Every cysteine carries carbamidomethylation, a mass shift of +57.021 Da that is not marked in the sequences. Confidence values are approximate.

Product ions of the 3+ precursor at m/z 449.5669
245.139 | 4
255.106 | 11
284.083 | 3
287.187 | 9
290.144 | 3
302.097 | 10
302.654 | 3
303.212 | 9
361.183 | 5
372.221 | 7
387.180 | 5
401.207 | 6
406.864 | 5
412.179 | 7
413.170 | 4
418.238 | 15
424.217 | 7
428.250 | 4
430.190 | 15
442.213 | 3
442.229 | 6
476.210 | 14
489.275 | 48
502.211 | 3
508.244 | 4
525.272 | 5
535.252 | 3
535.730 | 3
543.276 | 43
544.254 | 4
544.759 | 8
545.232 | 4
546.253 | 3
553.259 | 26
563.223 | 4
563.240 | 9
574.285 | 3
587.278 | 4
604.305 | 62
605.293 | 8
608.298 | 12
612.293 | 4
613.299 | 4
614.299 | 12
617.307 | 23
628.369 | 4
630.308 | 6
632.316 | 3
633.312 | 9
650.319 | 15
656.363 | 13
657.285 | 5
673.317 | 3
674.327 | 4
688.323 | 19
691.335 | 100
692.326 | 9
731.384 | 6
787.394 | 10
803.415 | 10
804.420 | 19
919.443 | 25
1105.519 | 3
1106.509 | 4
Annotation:
* 245.139 = y4^2+
* 302.097 = internal GED
* 302.654 = y5^2+
* 303.212 = y2
* 401.207 = y3-17
* 418.238 = y3
* 428.250 = b4
* 430.190 = internal KGED
* 489.275 = y4
* 525.272 = b5-18
* 543.276 = b5
* 544.254 = y10-18^2+
* 553.259 = y10^2+
* 587.278 = y5-17
* 604.305 = y5
* 608.298 = y11-18^2+
* 617.307 = y11^2+
* 628.369 = a6
* 656.363 = b6
* 673.317 = y6-18
* 691.335 = y6
* 787.394 = y7-17
* 804.420 = y7
* 919.443 = y8
* 1105.519 = y10
Top hit: LKGEDLSDADRK
ID confidence: 0.99
Competing matches: nothing close
Elemental formula: C55H95N17O22
Theoretical neutral mass: 1345.6838 Da
Share of listed intensity explained: 65%
Bond coverage: 9 of 11
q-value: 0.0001
Protein match: RNA polymerase sigma factor RpoD (rpoD, P52324)
Residues: 272-283
Taxon: Caulobacter vibrioides
Precursor neutral mass: 1345.679 Da

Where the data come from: The sample originates from Caulobacter vibrioides NA1000. Sample conditions: strain: NA1000; medium: PYE. The protease here was trypsin. For these measurements the instrument was timsTOF Pro.